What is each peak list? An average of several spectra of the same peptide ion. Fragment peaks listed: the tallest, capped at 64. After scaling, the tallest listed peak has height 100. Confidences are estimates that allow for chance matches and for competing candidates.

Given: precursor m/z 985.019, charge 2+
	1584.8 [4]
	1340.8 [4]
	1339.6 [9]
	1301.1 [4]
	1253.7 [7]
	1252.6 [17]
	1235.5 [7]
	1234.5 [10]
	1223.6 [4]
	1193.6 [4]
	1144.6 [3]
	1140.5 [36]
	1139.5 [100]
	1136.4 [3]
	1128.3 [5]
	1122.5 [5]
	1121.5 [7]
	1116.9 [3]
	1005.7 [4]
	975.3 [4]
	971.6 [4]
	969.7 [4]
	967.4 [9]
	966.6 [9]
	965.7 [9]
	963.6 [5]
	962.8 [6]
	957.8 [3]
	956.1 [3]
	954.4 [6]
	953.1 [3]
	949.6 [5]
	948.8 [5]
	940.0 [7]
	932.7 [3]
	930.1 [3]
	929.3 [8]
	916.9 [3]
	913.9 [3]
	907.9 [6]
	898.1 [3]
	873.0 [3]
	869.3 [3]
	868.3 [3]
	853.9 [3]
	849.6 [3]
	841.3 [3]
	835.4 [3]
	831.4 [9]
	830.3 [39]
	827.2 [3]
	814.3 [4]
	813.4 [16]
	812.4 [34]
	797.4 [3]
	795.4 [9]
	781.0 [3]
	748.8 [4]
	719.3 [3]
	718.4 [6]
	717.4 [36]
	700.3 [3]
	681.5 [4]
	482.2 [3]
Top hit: DGVINMSIPIVLPVSGDDK (fairly confident)
PTMs: none
Elemental formula: C86H145N21O29S
Intensity explained: 54%
Cleavages seen: 4 of 18
Order taken from the database: D1-I4, N5-M6, S7-I8, P9-I10, V11-K19
Assignments:
b5-NH3	482.2
y7 or b7	717.4
b8-H2O or y8-H2O	812.4
y8 or b8	830.3
y9	929.3
y11	1139.5
y11 isotope	1140.5
b12-H2O	1234.5
y12 or b12	1252.6
y13	1339.6
y15	1584.8

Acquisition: organism=Rattus norvegicus. MS2 fragmentation method: CID. Fragment m/z values are accurate only to about 0.5.